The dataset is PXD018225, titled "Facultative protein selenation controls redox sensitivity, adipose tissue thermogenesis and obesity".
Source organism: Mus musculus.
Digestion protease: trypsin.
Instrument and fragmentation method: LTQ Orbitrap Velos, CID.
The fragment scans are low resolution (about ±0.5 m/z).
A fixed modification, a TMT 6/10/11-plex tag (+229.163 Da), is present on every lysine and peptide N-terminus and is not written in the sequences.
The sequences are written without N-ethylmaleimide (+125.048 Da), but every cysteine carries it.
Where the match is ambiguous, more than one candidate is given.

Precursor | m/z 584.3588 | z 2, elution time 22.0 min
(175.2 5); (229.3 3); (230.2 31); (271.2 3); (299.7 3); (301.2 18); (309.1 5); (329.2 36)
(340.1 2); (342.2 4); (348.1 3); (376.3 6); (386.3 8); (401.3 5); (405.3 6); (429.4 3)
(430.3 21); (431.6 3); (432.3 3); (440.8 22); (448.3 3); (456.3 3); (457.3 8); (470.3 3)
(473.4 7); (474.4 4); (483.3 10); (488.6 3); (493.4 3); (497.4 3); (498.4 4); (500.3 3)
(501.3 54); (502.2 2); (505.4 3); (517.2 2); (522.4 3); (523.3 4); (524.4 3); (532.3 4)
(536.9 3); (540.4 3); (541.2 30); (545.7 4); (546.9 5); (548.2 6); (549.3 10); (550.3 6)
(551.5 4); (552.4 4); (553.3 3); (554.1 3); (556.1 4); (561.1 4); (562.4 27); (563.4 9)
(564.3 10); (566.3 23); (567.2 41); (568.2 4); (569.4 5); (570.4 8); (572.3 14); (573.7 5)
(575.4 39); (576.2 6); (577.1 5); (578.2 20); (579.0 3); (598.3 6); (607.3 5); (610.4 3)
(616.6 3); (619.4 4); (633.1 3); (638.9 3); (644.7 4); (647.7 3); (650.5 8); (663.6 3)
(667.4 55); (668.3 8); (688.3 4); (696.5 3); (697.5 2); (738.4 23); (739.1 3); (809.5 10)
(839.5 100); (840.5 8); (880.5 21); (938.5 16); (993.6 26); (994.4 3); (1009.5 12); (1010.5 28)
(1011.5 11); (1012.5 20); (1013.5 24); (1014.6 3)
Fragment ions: [(175.2, "y1 +R"), (667.4, "y6"), (738.4, "y7 +A"), (839.5, "y8 +T"), (329.2, "b1 +V"), (430.3, "b2 +T"), (501.3, "b3 +A"), (598.3, "b4 +P"), (809.5, "b6 +PN"), (880.5, "b7 +A"), (993.6, "b8 +L"), (271.2, "y2-17"), (342.2, "y3-17"), (456.3, "y4-17"), (483.3, "b3-18"), (301.2, "a1"), (575.4, "prec-18^2"), (502.2, "b3+i"), (668.3, "y6+i"), (840.5, "y8+i"), (994.4, "b8+i")]
Best match: VTAPPNALR
Confidence in the match: 0.99
Formula: C49[13C]4H91N14[15N]O14; Precursor error: +4.8 ppm; Explained intensity: 43%; Backbone bonds with an ion: 7 of 8; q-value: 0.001; From protein: Sialoadhesin (Siglec1, Q62230); Taxon: Mus musculus